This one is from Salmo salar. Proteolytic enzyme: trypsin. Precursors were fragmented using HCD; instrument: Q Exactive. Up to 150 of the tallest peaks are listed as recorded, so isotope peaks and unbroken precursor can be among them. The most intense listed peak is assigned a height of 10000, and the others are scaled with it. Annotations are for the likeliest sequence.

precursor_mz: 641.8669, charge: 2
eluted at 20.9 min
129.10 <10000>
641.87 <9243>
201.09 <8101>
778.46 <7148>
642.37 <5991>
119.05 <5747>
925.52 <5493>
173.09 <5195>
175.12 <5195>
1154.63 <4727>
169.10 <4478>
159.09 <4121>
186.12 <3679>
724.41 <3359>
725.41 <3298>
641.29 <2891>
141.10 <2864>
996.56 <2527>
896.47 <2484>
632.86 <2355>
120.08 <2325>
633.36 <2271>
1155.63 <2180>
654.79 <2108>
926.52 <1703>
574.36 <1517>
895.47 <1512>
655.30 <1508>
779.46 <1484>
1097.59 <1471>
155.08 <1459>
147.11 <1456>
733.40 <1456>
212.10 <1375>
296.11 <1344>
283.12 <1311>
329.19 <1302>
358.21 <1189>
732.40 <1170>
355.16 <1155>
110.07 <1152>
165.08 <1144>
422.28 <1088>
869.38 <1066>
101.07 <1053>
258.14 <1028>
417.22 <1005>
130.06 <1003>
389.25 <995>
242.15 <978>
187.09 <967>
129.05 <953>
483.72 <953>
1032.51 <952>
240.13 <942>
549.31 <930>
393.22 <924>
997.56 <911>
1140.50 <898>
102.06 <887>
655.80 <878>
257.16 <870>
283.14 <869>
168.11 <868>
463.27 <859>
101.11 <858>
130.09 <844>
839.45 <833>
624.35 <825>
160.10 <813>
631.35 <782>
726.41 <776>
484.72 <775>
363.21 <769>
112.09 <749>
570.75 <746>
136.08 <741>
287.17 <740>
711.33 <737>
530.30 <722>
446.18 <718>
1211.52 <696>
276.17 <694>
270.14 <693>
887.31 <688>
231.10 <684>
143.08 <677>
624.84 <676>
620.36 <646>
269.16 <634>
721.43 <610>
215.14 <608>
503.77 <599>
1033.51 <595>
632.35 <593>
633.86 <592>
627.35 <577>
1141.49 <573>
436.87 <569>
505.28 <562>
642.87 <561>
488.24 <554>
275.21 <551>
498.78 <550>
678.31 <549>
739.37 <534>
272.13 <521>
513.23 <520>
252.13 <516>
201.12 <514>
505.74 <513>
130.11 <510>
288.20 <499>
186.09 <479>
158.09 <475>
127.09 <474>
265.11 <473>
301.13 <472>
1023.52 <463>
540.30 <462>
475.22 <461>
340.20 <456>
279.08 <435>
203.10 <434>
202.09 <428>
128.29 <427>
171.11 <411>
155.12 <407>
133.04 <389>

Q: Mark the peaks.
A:
p²⁺	641.87
y(6)	778.46
p²⁺ iso1	642.37
y(7)	925.52
y(1)	175.12
y(10)	1154.63
b(2)-NH3	169.10
b(2)	186.12
y(8)	996.56
p-H2O²⁺	632.86
immonium F	120.08
p-H2O²⁺ iso1	633.36
y(4)	574.36
y(6) iso1	779.46
y(9)	1097.59
b(4)	358.21
y(3)	389.25
y(9)²⁺	549.31
y(8) iso1	997.56
b(2)-H2O	168.11
y(7)²⁺	463.27
a(1)	101.11
immonium R-NH3	112.09
b(3)	287.17
b(3)-NH3	270.14
b(3)-H2O	269.16
y(5)	721.43
p-H2O²⁺ iso2	633.86
b(5)	505.28
p²⁺ iso2	642.87
y(8)²⁺	498.78
y(2)	288.20
y(1)-NH3	158.09
y(9)-H2O²⁺	540.30
b(4)-H2O	340.20

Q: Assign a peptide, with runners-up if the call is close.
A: KGTAFGFK[Carbamidomethyl]TLR
Reliability: very likely, 90%

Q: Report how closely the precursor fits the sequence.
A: The error is -0.1 ppm relative to the theoretical m/z of 641.8670.

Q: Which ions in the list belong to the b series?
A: b2, b3, b4 and b5.